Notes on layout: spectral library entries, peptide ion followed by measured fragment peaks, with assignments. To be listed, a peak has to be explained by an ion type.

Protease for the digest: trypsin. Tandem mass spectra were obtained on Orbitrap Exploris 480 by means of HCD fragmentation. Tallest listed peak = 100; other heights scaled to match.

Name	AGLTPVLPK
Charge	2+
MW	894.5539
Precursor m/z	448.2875
#m/e,Intensity %,ion
553.37,100,y5
244.17,65,y2
654.42,58,y6
357.25,23,y3
242.15,22,b3
197.13,22,int(PV)
403.76,20,y8-H2O^2
824.53,20,y8
277.19,20,y5^2
343.20,18,b4
215.14,15,int(LT)
310.22,13,int(PVL)
411.26,13,int(LTPV)
129.07,13,b2
298.18,12,int(TPV)
226.16,12,y2-H2O
129.10,11,y1-H2O
187.15,10,int(LT-CO)
272.16,9,int(GLT)
439.28,9,prec-H2O^2
169.14,8,int(PV-CO)
143.12,8,int(GL-CO)
327.72,8,y6^2
147.11,7,y1
325.19,7,b4-H2O
171.11,6,int(GL)
101.07,6,a2
315.21,5,a4
806.52,5,y8-H2O
375.25,4,y7-H2O^2
636.41,4,y6-H2O
//
Confidence: very high, 99%

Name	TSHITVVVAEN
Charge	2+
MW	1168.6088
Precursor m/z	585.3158
#m/e,Intensity %,ion
133.06,100,y1
738.42,82,b7
244.09,46,y2-H2O
639.35,42,b6
621.34,42,b6-H2O
837.49,39,b8
201.09,32,int(AE)
540.28,25,b5
439.23,23,b4
908.52,20,b9
326.15,20,b3
720.41,17,b7-H2O
262.10,16,y2
102.06,16,immonium E
522.27,12,b5-H2O
333.14,12,y3
171.11,11,int(VA)
419.25,10,b8^2
173.09,9,int(AE-CO)
143.12,8,int(VA-CO)
110.07,7,immonium H
611.35,7,a6
315.13,7,y3-H2O
369.72,6,b7^2
890.52,5,b9-H2O
300.16,5,int(VAE)
316.12,4,y3-NH3
308.14,4,b3-H2O
//
Confidence: very high, 99%

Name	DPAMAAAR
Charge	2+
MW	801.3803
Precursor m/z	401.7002
#m/e,Intensity %,ion
590.31,100,y6
213.09,61,b2
185.09,35,a2
388.23,34,y4
175.12,17,y1
317.20,9,y3
229.13,6,y2-NH3
300.17,3,y3-NH3
104.05,3,immonium M
284.13,3,b3
//
Confidence: high, 95%

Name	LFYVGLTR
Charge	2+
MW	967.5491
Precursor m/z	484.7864
#m/e,Intensity %,ion
708.41,100,y6
233.17,45,a2
545.34,38,y5
120.08,37,immonium F
446.27,35,y4
855.48,24,y7
261.16,19,b2
136.08,18,immonium Y
175.12,10,y1
424.22,7,b3
389.25,3,y3
//
Confidence: very high, 99%